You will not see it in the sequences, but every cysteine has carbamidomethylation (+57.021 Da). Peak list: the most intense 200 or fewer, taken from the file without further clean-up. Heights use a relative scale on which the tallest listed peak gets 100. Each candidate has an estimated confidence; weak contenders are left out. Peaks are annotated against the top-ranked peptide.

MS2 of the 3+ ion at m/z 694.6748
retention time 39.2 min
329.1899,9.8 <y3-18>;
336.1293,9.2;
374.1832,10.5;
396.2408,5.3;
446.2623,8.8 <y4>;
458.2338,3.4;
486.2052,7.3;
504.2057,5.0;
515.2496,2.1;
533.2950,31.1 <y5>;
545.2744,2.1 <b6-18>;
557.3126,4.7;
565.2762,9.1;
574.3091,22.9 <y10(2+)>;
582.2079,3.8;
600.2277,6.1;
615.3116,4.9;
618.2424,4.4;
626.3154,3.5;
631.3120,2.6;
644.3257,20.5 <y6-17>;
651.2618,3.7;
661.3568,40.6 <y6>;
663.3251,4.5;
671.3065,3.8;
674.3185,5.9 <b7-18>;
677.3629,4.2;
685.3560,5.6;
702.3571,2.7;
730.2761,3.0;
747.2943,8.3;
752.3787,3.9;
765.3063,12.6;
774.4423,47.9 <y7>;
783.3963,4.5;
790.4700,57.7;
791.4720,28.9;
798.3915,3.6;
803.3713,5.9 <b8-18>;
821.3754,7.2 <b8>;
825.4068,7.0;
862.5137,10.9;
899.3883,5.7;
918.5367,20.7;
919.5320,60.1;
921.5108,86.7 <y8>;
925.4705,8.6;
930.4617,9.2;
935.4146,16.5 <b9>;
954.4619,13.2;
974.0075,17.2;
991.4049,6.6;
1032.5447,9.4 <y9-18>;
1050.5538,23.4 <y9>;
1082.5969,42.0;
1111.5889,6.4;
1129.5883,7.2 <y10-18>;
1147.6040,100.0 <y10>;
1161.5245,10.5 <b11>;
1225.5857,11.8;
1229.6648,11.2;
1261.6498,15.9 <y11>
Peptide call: GIFSGTEENPEFIQSVEAK (0.90)
Modified residues: none; Precursor error: +3.5 ppm; Bonds covered: 8 of 18; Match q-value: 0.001; Protein match: Rhodanese-like domain-containing protein 14, chloroplastic (At4g27700, Q94A65); Residues: 137-155; Organism: Arabidopsis thaliana; Observed mass: 2081.003 Da; Peptide ends: one end was not made by the enzyme; Order not shown by the fragments: G1-E8, V16-K19

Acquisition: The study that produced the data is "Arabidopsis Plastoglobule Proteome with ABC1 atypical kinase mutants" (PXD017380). Sample organism: Arabidopsis thaliana. The protease here was trypsin. The instrument was Q Exactive.